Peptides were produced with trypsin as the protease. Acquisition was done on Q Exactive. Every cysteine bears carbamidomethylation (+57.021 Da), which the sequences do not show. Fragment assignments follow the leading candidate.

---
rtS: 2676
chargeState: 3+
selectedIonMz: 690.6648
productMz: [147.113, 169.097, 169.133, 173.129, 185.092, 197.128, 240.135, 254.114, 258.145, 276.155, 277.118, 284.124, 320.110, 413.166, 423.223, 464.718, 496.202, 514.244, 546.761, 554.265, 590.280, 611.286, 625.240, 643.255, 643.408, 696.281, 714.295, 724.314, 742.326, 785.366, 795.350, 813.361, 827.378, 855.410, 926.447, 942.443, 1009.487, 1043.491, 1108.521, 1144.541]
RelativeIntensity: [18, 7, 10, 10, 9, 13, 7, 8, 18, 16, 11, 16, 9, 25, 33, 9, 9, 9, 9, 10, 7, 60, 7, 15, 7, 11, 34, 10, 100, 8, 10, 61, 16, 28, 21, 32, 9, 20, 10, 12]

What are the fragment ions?
y1: 147.11
internal PA: 169.10
a2: 169.13
b2: 197.13
y2-18: 258.15
y2: 276.16
internal FE: 277.12
internal PAD: 284.12
internal MGM: 320.11
internal PADE: 413.17
y3: 423.22
y4: 554.27
y5: 611.29
internal PADETE: 643.26
b7-18: 724.31
b7: 742.33
a8: 785.37
b8-18: 795.35
b8: 813.36
y7: 855.41
b9: 926.45
y8: 942.44
b10-18: 1009.49
y9: 1043.49
y10: 1144.54

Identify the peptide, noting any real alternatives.
VPADETEALTTSLMGMFEK
Confidence: 99%

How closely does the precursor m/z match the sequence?
Error in ppm: +1.4 (calculated m/z 690.6638).

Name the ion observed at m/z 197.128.
The peak at m/z 197.128 comes from b2, that is, the first 2 residues (VP), charge 1+.

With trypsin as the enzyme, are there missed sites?
None present.

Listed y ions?
y1, y2, y3, y4, y5, y7, y8, y9 and y10.